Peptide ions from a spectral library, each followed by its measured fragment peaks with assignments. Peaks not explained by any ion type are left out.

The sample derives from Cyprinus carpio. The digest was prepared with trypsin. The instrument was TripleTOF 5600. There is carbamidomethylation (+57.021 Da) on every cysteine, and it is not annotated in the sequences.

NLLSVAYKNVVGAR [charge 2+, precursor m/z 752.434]
BEGIN PEAKS
977.557 / 1000 "y9"
1163.652 / 827 "y11"
906.523 / 519 "y8"
1276.746 / 387 "y12"
1076.625 / 384 "y10"
743.454 / 219 "y7"
200.140 / 190 "a2"
410.235 / 159 "b4-18"
341.219 / 159 "b3"
228.136 / 157 "b2"
615.351 / 125 "y6"
175.118 / 113 "y1"
428.255 / 94 "b4"
501.316 / 79 "y5"
1145.632 / 63 "y11-18"
214.120 / 62 "internal NV"
598.334 / 62 "y6-17"
1102.634 / 62 "b10"
638.867 / 52 "y12^2"
136.075 / 48 "immonium Y"
509.306 / 47 "b5-18"
258.144 / 46 "internal SVA"
960.516 / 46 "y9-17"
1259.710 / 46 "y12-17"
END PEAKS
Match probability: 99%

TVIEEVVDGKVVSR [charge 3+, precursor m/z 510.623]
BEGIN PEAKS
760.438 / 1000 "y7"
665.374 / 998 "y12^2"
859.499 / 954 "y8"
173.128 / 906 "a2"
645.406 / 616 "y6"
1087.595 / 535 "y10"
201.123 / 417 "b2"
372.176 / 386 "internal IEE"
958.578 / 360 "y9"
544.318 / 307 "y10^2"
608.831 / 278 "y11^2"
430.260 / 276 "y8^2"
599.823 / 232 "y11-18^2"
460.286 / 215 "y4"
1069.609 / 182 "y10-18"
1216.633 / 171 "y11"
262.153 / 167 "y2"
842.484 / 151 "y8-17"
588.382 / 139 "y5"
479.784 / 124 "y9^2"
361.225 / 122 "y3"
314.202 / 121 "b3"
259.092 / 109 "internal EE"
656.377 / 106 "y12-18^2"
358.162 / 93 "internal EEV"
229.117 / 76 "internal EV"
535.305 / 76 "y10-18^2"
443.248 / 75 "b4"
627.390 / 61 "y6-18"
941.541 / 60 "y9-17"
183.115 / 45 "b2-18"
END PEAKS
Match probability: 99%